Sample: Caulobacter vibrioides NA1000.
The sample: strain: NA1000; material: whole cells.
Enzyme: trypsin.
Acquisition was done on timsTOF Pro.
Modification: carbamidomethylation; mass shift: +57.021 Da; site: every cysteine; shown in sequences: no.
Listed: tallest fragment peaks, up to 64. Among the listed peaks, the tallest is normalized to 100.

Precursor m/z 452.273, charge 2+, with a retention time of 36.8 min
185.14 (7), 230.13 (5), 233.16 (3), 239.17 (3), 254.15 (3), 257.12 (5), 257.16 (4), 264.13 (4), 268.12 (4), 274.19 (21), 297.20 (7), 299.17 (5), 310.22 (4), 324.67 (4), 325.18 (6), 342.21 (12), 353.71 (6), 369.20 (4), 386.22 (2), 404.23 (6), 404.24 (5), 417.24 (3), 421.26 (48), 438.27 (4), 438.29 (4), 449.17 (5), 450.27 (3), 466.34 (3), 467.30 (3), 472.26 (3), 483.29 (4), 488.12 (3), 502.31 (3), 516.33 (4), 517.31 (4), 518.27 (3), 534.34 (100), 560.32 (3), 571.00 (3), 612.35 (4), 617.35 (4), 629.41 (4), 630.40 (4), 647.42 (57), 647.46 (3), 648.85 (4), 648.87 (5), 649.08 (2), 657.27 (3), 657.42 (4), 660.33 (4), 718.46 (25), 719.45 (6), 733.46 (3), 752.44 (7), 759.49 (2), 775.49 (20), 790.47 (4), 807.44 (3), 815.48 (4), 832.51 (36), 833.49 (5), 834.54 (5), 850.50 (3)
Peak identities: y2+ 274.19, y3+ 421.26, y4+ 534.34, y5+ 647.42, y6+ 718.46, y7+ 775.49, y8+ 832.51, b4+ 257.12, b6+ 483.29, y2-NH3+ 257.16, y3-NH3+ 404.23, y4-H2O+ 516.33, y4-NH3+ 517.31, y5-NH3+ 630.40, y8-NH3+ 815.48, b7-H2O+ 612.35, int GGAL 299.17
Leading candidate: AGGALLFVR
Est. probability: 99%
Modified residues: none; Calculated mass: 902.5338 Da; Matched intensity: 65%; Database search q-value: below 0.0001; Species: Caulobacter vibrioides; Order taken from the database: V8-R9